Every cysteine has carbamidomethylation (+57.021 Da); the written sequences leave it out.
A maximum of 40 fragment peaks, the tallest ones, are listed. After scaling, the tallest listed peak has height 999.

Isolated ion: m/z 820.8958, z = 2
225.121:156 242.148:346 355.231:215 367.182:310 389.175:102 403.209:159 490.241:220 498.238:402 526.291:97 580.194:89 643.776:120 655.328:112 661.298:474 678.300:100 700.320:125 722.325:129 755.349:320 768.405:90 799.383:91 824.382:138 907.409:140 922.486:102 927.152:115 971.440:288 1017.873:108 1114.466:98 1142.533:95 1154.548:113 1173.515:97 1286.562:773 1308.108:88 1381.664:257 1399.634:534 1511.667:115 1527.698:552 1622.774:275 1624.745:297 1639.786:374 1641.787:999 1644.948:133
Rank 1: IQLNSNFYYMGYK
P(correct): 99%
Alternative assignments: none close
Error: +4.0 ppm
Matched intensity: 46%
Cleavages seen: 6 of 12
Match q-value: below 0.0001
Protein: Iron complex outermembrane recepter protein (SAMN05444388_101342, A0A1M5GBK5)
Location: 526-538
Stretches of unproven order: N4-N6, F7-Y8, M10-K13
Annotated peaks: 498.238 = y4, 661.298 = y5, 971.440 = y7, 1286.562 = y10, 643.776 = y10^2, 1399.634 = y11, 700.320 = y11^2, 1527.698 = y12, 242.148 = b2, 355.231 = b3, 755.349 = y12-H2O^2, 225.121 = b2-NH3

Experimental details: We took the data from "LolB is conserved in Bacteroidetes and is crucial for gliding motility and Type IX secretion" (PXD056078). organism=Flavobacterium johnsoniae. For digestion, trypsin was used. Note that the instrument was timsTOF Pro.